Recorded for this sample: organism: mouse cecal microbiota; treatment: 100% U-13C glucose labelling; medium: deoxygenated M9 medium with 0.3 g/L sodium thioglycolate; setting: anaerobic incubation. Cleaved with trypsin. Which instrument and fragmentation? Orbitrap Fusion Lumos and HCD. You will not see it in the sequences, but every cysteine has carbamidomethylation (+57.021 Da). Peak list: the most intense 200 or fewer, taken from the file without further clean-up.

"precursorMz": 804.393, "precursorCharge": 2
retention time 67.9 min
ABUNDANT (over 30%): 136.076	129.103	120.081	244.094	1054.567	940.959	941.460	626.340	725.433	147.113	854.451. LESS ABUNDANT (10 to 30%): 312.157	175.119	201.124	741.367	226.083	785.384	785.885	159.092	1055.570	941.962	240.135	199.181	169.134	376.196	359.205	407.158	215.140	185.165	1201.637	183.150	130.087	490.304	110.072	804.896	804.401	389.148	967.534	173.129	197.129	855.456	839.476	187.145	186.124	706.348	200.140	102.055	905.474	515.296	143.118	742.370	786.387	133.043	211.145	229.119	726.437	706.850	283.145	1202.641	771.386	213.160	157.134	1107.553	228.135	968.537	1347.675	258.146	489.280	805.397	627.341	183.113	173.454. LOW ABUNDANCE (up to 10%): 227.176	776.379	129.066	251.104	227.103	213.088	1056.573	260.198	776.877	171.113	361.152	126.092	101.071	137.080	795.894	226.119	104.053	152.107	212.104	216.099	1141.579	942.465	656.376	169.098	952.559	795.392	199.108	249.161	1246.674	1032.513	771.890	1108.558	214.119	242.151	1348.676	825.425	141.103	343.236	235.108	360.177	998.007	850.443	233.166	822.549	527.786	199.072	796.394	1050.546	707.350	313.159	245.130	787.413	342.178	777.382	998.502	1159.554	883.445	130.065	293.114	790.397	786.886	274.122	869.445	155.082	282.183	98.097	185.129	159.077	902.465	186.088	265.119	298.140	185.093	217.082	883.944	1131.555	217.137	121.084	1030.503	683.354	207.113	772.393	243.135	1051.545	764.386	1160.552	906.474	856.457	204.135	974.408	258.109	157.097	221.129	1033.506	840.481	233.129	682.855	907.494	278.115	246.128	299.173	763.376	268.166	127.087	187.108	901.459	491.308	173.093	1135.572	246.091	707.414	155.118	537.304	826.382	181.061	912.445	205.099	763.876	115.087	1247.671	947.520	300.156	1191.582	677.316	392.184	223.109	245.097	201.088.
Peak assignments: y1+ +R at 175.119, y4+ +GSG at 376.196, y5+ +L at 489.280, y6+ +H at 626.340, y7+ +D at 741.367, y8+ +L at 854.451, y9+ +L at 967.534, y10+ +S at 1054.567, y10++ at 527.786, y11+ +F at 1201.637, y12++ +Y at 682.855, b2+ +EN at 244.094, b3+ +Y at 407.158, y12-NH3+ at 1347.675, b2-H2O+ at 226.083, b3-H2O+ at 389.148, a1+ at 102.055, a2+ at 216.099, precursor-H2O++ at 795.392, precursor++ at 804.401, LGS-H2O internal at 240.135, LGS internal at 258.146, H immonium at 110.072, F immonium at 120.081, Y immonium at 136.076, F immonium iso1 at 121.084, Y immonium iso1 at 137.080, b2+ iso1 at 245.097, y6+ iso1 at 627.341, y12++ iso1 at 683.354, y7+ iso1 at 742.370, precursor-H2O++ iso1 at 795.894, precursor-H2O++ iso2 at 796.394, precursor++ iso1 at 804.896, precursor++ iso2 at 805.397, y8+ iso1 at 855.456, y8+ iso2 at 856.457, y9+ iso1 at 968.537, y10+ iso1 at 1055.570, y10+ iso2 at 1056.573, y11+ iso1 at 1202.641, y12-NH3+ iso1 at 1348.676
Proposed peptide: ENYFSLLDHLGSGR
Match confidence: firm
Mods: none
Explained intensity: 33%
Cleavages seen: 10 of 13
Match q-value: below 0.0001
Neutral mass: 1606.771 Da